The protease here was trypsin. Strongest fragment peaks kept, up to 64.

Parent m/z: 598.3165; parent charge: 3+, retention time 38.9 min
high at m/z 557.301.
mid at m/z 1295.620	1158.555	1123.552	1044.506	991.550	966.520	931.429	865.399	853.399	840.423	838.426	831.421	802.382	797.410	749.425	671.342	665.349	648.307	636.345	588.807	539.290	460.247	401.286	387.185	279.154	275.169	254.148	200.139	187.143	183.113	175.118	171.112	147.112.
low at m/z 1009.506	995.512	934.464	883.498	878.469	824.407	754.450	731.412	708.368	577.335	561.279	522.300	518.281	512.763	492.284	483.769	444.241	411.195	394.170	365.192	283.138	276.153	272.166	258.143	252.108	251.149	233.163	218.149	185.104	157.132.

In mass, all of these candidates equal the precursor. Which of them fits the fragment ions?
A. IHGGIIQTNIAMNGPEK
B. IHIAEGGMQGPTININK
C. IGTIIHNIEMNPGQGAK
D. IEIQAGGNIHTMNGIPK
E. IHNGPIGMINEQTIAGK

(C)

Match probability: 99%
Annotation: y1 (147.112), y2 (218.149), y3 (275.169), y5 (460.247), y6 (557.301), y6²⁺ (279.154), y7 (671.342), y8 (802.382), y9 (931.429), y10 (1044.506), y11 (1158.555), y12 (1295.620), y12²⁺ (648.307), y16²⁺ (840.423), b2 (171.112), b7 (749.425), b9 (991.550), y2-H2O (200.139), y3-NH3 (258.143), y16-H2O²⁺ (831.421), b3-H2O (254.148), b7-H2O (731.412), int IH (251.149), int HN (252.108), int PGQ (283.138), int IHN (365.192), int PGQGA (411.195)